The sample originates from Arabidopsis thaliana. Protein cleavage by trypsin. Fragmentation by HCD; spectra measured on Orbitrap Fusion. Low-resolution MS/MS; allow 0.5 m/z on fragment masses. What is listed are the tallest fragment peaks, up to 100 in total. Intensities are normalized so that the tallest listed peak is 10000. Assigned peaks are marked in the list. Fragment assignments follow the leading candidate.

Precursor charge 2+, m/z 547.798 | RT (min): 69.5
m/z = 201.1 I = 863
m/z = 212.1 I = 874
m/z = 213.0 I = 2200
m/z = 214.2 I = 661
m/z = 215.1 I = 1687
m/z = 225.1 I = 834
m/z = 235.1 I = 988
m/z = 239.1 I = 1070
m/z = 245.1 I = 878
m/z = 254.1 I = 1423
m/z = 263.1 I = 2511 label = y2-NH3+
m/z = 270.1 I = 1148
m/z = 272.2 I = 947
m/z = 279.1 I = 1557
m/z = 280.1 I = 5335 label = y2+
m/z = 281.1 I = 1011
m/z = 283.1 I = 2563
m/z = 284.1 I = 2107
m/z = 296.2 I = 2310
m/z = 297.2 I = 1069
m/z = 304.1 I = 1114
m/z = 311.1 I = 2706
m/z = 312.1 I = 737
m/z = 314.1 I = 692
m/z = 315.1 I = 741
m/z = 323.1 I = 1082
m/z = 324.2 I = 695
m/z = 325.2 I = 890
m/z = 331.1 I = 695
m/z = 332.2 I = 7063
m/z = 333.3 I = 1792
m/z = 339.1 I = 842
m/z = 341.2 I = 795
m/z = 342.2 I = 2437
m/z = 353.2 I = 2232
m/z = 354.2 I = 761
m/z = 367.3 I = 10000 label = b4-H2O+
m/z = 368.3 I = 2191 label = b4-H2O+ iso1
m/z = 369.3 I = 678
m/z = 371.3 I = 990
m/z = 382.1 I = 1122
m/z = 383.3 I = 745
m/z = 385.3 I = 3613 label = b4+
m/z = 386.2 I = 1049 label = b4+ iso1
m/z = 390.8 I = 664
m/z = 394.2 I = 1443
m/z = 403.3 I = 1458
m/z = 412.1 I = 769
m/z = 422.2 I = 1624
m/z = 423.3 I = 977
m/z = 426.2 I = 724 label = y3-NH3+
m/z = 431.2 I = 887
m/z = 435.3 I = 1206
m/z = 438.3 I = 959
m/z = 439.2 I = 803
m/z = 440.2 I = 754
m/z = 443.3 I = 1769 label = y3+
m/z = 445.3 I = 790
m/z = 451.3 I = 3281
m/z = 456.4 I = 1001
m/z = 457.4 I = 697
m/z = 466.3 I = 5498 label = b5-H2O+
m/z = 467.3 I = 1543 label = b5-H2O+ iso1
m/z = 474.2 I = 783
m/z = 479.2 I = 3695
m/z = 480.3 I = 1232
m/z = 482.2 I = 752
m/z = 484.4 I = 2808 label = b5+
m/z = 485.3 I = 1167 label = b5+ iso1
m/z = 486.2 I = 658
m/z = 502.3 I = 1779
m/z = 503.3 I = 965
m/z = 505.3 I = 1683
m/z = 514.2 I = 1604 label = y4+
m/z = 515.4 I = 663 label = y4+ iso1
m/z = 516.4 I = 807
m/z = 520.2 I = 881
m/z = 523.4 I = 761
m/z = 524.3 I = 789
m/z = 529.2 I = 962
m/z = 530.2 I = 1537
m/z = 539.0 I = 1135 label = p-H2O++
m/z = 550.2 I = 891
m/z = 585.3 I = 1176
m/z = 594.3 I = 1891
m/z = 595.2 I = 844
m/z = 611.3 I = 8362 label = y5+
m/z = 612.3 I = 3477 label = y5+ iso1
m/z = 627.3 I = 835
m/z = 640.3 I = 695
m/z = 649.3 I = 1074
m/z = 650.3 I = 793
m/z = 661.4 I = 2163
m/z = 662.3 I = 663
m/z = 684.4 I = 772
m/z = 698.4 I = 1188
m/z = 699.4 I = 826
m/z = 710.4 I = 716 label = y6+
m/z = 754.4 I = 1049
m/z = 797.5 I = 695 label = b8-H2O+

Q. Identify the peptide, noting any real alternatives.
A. AVITVPAYFN [secure]

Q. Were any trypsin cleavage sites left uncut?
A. It has none.

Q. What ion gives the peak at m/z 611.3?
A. m/z 611.3 is y5+: the last 5 residues (PAYFN), charge 1+.

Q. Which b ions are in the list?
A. b4 and b5.

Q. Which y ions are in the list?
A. y2, y3, y4, y5 and y6.